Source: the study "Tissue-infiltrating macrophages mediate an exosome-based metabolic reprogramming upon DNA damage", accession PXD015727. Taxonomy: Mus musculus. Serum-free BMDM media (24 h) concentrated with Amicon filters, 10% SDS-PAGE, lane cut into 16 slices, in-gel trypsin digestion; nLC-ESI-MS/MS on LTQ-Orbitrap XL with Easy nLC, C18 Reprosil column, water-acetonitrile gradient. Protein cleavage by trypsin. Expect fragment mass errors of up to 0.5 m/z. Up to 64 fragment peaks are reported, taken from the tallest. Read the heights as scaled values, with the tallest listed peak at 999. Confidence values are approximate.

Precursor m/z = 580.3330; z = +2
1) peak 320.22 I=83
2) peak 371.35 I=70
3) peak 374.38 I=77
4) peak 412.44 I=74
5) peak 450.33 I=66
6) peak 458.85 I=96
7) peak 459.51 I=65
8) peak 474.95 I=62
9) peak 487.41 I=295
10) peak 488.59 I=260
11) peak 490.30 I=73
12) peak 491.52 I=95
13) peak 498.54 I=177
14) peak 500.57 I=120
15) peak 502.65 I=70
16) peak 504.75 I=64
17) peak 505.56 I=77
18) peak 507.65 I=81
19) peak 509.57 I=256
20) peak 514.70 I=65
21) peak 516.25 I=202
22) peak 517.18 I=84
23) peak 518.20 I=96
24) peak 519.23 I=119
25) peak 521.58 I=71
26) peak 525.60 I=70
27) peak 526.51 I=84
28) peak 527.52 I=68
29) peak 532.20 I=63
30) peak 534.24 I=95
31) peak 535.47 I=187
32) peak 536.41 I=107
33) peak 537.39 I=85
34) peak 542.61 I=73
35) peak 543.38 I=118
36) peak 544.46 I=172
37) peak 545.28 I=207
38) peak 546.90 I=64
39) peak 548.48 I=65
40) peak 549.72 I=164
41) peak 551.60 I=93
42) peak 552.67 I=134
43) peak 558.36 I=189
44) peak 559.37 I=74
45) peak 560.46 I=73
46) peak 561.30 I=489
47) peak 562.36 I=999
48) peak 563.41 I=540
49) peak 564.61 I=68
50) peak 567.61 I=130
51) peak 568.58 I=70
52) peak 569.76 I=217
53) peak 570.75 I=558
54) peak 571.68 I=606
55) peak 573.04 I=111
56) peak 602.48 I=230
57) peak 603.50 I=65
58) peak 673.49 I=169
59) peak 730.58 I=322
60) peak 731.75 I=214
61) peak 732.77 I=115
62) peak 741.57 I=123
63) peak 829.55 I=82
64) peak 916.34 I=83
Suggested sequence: AATSVKDLAQR
Reliability: very high, 99%
Chemical formula: C48H86N16O17
Calculated mass: 1158.6357 Da
Mass error: +13.6 ppm
Source protein: Intermembrane lipid transfer protein VPS13C (Vps13c, Q8BX70)
Residues the ladder does not order: A9-R11
Matched peaks:
- 374.38: y3
- 487.41: y4
- 602.48: y5
- 730.58: y6
- 829.55: y7
- 458.85: y8²⁺
- 509.57: y9²⁺
- 558.36: b6
- 673.49: b7
- 412.44: b5-H2O
- 571.68: p-H2O²⁺
- 559.37: b6 iso1
- 603.50: y5 iso1